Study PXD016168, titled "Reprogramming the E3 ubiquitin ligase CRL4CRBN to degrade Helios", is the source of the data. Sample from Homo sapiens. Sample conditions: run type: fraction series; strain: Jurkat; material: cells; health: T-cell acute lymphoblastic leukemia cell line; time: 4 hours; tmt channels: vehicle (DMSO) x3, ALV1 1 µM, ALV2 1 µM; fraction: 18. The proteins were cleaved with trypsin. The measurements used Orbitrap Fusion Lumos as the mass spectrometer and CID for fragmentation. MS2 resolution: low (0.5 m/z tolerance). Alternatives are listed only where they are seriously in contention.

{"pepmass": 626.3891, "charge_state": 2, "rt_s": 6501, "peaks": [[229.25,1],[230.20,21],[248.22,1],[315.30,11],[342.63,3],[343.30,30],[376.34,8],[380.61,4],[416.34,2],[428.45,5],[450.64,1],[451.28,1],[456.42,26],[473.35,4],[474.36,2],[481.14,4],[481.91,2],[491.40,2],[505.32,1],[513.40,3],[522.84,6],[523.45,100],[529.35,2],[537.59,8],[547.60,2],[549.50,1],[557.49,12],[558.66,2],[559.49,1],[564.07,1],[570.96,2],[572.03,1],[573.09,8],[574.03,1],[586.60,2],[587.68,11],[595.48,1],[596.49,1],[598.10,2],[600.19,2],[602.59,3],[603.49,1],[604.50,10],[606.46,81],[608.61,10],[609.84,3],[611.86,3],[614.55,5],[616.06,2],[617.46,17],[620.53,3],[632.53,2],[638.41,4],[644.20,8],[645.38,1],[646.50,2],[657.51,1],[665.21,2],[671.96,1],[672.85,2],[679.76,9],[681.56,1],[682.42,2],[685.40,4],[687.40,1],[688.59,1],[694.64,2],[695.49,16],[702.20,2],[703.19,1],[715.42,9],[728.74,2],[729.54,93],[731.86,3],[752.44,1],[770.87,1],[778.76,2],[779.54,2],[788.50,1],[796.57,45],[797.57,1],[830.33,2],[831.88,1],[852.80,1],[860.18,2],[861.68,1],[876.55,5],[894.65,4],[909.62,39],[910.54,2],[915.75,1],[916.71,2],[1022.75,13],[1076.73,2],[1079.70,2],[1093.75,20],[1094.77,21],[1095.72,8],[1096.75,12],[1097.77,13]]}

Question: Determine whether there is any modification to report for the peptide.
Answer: Yes. What should be reported: a TMT 6/10/11-plex tag on the N-terminus and a TMT 6/10/11-plex tag on K7.

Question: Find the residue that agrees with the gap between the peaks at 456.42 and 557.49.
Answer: Here the gap is 101.07, a match for threonine (T) with its residue mass of 101.05.

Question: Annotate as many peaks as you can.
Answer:
376.34	y1 +K(tmt)
523.45	y2 +F
638.41	y3 +D
695.49	y4 +G
796.57	y5 +T
909.62	y6 +I
343.30	b1 +(tmt)-L
456.42	b2 +I
557.49	b3 +T
614.55	b4 +G
729.54	b5 +D
876.55	b6 +F
620.53	y3-H2O
779.54	y5-NH3
315.30	a1
428.45	a2
617.46	p-H2O++
558.66	b3 M+1
797.57	y5 M+1
910.54	y6 M+1

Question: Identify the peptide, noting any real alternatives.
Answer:
  (tmt)-LITGDFK(tmt) (confidence 99%)